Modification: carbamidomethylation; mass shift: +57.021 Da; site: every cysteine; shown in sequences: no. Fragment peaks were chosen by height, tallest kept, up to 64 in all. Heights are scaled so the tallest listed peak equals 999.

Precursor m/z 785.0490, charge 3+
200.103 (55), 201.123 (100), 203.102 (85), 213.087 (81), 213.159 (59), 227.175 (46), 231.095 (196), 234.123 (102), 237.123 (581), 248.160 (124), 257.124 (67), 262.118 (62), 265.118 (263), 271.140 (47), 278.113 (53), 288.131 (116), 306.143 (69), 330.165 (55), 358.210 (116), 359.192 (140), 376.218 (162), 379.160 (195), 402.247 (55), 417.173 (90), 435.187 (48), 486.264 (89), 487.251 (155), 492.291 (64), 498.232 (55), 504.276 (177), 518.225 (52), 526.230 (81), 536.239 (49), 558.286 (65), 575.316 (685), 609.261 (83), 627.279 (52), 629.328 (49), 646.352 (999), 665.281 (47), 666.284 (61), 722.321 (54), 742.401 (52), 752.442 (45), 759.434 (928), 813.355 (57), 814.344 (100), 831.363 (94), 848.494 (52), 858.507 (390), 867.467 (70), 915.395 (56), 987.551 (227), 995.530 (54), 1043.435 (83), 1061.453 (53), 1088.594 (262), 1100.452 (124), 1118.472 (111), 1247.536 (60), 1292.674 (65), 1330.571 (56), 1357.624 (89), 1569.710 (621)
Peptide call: TYNFTGFTEGFTEVLAAQQTK (confident)
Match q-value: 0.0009
Protein match: Glucose-1-phosphate adenylyltransferase (glgC, B1XLF1)
Location: 71-91
Measured neutral mass: 2352.125 Da
Stretches of unproven order: T1-Y2, G6-F7, T8-E9, T20-K21
Fragment annotation: 200.10 int AQ; 213.16 int VL; 234.12 int NF-CO; 237.12 a(2); 248.16 y(2); 257.12 int QQ; 262.12 int NF; 265.12 b(2); 271.14 int AAQ; 278.11 int YN; 306.14 int FTG; 330.17 int TEV; 358.21 y(3)-H2O; 359.19 y(3)-NH3; 376.22 y(3); 379.16 b(3); 435.19 int GFTE; 486.26 y(4)-H2O; 487.25 y(4)-NH3; 498.23 a(4); 504.28 y(4); 526.23 b(4); 558.29 y(5)-NH3; 575.32 y(5); 609.26 b(5)-H2O; 627.28 b(5); 629.33 y(6)-NH3; 646.35 y(6); 666.28 b(6)-H2O; 742.40 y(7)-NH3; 759.43 y(7); 813.36 b(7)-H2O; 814.34 b(7)-NH3; 831.36 b(7); 858.51 y(8); 915.40 b(8)-NH3; 987.55 y(9); 1043.44 b(9)-H2O; 1061.45 b(9); 1088.59 y(10); 1100.45 b(10)-H2O; 1118.47 b(10); 1247.54 b(11)-H2O; 1292.67 y(12)

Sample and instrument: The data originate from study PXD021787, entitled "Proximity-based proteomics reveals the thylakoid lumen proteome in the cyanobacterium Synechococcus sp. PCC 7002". Species in the dataset: Synechococcus sp. and Picosynechococcus sp. PCC 7002. Sample details: strain: PCC 7002; material: cells; medium: A+ medium, 37 °C, continuous light; treatment: biotin-phenol 2.5 mM 30 min then H2O2 10 mM 1 min (APEX2 labelling); extract: streptavidin enrichment of biotinylated proteins, on-bead trypsin digest. Digestion protease: trypsin. Recorded on Q Exactive HF-X. Charge deconvolution was applied to those fragments whose charge was readable.